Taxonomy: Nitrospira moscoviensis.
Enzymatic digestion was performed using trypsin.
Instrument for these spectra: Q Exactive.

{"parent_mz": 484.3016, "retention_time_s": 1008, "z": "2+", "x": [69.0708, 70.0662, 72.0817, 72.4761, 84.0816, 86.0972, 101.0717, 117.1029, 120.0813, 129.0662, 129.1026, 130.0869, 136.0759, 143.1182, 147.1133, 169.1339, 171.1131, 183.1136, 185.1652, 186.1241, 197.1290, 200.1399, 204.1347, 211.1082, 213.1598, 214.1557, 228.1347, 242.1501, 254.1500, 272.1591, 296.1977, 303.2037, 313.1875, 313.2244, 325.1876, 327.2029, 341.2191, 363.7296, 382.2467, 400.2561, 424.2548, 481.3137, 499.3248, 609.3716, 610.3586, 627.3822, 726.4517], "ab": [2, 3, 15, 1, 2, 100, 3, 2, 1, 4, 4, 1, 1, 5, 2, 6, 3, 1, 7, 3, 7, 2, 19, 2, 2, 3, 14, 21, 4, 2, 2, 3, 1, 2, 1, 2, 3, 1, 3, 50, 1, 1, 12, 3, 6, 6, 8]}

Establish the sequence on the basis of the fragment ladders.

Precursor at m/z 484.3016 and 2+, hence neutral mass 966.589 Da.

y ions read from the C-terminal end; the starting point is water plus a proton (19.018):
y1 147.1133: +128.0955 = K
y2 204.1347: +57.0214 = G
y3 303.2037: +99.0690 = V
y4 400.2561: +97.0524 = P
y5 499.3248: +99.0687 = V
y6 627.3822: +128.0574 = Q
y7 726.4517: +99.0695 = V
How far from the last y ion to MH+? 241.14 = perhaps L/I + Q (order unknown)

b series, N-terminal end first, starting from the mass of a proton (1.007):
b 129.0662: +128.0589 = perhaps Q, or A + G (order unknown)
b 242.1501: +113.0839 = L/I
b 341.2191: +99.0690 = V

These steps get as far as {128.0589}LVQVPVGK, leaving the gaps open. Leu and Ile weigh the same, so both are written L.

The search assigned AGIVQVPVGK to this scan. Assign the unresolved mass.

AG weighs 128.059, for the gap of 128.0589.
Its calculated mass is 966.586 Da, and the precursor gives 966.589.

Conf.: 99%
Labelled peaks: immonium L/I = 86.0972; y4 = 400.2561; b3 = 242.1501; y2 = 204.1347; immonium V = 72.0817; internal VQ = 228.1347; y5 = 499.3248; y7 = 726.4517; internal IV-CO = 185.1652; internal VP = 197.1290; y6 = 627.3822; internal VP-CO = 169.1339; y6-NH3 = 610.3586; internal GI-CO = 143.1182; b2 = 129.0662; internal PVG = 254.1500; y1-H2O = 129.1026; y2-H2O = 186.1241; a2 = 101.0717; b4 = 341.2191; a3 = 214.1557; immonium P = 70.0662; y4-H2O = 382.2467; y3 = 303.2037; internal GI = 171.1131; internal VQV = 327.2029; a4 = 313.2244; y1 = 147.1133; internal VPV = 296.1977; internal VQ-CO = 200.1399; immonium K-NH3 = 84.0816; internal IV = 213.1598; internal VQVP = 424.2548; internal QVP = 325.1876; y7++ = 363.7296; y1-NH3 = 130.0869